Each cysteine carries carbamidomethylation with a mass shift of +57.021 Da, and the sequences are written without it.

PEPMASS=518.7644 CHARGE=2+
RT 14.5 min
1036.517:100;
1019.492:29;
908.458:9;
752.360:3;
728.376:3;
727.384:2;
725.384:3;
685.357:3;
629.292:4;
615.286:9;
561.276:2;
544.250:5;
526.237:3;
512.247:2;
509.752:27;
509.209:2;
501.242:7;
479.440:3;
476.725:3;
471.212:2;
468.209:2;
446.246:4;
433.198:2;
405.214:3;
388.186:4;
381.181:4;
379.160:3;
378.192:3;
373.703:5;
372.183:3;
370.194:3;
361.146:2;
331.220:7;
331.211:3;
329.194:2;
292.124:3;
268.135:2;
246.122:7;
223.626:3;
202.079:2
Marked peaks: 331.22 y2 +RR, 446.25 y3 +D, 561.28 y4 +D, 908.46 y7 +YLA, 292.12 b2 +QY, 405.21 b3 +L, 544.25 y4-NH3, 615.29 y5-NH3, 727.38 y6-H2O, 728.38 y6-NH3, 388.19 b3-NH3, 509.75 p-H2O++, 1036.52 p
Putative peptide: QYLADDRR
ID confidence: confident, 99%
Mods: none
Formula: C43H69N15O15
Error: +4.3 ppm
Matched intensity: 61%
Backbone bonds with an ion: 6 of 7
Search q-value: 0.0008
Protein match: Peptidase, M16 family (CCNA_03699, A0A0H3CC94)
Residues: 442-449
Order not fixed by the main ion series: none

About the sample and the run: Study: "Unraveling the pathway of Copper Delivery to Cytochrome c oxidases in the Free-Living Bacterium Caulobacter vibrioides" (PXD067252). Sample species: Caulobacter vibrioides NA1000. Sample conditions: strain: NA1000; material: whole cells. Digestion: trypsin. MS used: timsTOF Pro.